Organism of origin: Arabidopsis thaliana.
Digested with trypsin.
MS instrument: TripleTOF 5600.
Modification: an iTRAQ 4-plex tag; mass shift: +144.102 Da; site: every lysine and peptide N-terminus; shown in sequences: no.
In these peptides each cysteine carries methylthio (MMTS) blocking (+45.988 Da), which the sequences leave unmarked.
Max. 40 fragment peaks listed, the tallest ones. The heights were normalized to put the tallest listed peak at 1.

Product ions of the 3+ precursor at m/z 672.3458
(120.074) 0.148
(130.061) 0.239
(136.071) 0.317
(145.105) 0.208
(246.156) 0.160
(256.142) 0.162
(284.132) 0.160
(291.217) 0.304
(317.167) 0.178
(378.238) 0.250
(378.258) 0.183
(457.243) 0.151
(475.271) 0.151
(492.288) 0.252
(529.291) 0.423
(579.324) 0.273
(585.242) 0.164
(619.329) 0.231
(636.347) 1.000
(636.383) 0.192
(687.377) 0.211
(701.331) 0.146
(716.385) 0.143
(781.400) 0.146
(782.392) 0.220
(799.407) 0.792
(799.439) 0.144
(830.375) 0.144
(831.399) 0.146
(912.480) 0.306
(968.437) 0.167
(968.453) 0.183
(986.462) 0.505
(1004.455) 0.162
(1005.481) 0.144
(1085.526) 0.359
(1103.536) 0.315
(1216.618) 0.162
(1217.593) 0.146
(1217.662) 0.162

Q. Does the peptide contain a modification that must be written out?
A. Nope.

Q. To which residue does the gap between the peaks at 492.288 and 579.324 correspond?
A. Delta = 87.036; match: serine (S) (residue mass 87.032).

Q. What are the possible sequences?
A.
1) TPWWDSSVIYGSNSK: confident, 99%

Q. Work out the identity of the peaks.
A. 246.156 [b1]; 291.217 [y1]; 475.271 [y3-NH3]; 492.288 [y3]; 529.291 [b3]; 579.324 [y4]; 619.329 [y5-NH3]; 636.347 [y5]; 781.400 [y6-H2O]; 782.392 [y6-NH3]; 799.407 [y6]; 912.480 [y7]; 986.462 [b7-H2O]; 1004.455 [b7]; 1085.526 [b8-H2O]; 1103.536 [b8]; 1216.618 [b9]

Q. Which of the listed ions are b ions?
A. b1, b3, b7, b8 and b9.

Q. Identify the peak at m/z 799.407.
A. At m/z 799.407 the ion is y6, which denotes the last 6 residues (YGSNSK), charge 1+.